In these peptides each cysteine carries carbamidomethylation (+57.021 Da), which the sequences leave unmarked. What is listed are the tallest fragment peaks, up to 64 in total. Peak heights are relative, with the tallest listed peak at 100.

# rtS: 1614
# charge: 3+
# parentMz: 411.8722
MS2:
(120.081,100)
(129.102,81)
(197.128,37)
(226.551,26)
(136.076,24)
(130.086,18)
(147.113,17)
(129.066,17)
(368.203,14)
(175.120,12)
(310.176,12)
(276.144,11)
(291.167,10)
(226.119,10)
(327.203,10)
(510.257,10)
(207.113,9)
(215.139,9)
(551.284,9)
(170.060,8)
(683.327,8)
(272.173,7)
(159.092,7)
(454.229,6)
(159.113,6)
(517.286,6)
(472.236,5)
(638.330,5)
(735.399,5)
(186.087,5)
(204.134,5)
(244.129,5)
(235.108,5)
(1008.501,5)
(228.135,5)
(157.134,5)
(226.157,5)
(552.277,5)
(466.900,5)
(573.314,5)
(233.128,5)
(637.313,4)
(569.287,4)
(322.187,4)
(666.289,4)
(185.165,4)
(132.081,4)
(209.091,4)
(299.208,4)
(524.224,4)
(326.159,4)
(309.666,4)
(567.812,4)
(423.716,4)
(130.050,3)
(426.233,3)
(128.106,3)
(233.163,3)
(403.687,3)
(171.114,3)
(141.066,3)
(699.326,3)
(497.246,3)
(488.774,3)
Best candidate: WREPNPYSGK
Estimated confidence: 99%
Precursor error: +0.8 ppm; Bond coverage: 7 of 9; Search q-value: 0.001; Source protein: Large ribosomal subunit protein uL6 (rplF, A0ABX5QRQ6); Observed mass: 1232.595 Da
Matched peaks: 147.113 [y(1)], 204.134 [y(2)], 291.167 [y(3)], 454.229 [y(4)], 551.284 [y(5)], 276.144 [y(5)^2], 472.236 [b(3)], 569.287 [b(4)], 683.327 [b(5)], 129.102 [y(1)-H2O], 130.086 [y(1)-NH3], 326.159 [b(2)-NH3], 497.246 [internal REPN], 136.076 [imm. Y], 159.092 [imm. W]

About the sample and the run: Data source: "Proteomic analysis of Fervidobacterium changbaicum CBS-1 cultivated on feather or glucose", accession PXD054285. The sample was sourced from Fervidobacterium changbaicum. The sample: strain: CBS-1; genome: CP026721. Proteins were cut into peptides with trypsin. Data acquired on Orbitrap Exploris 480.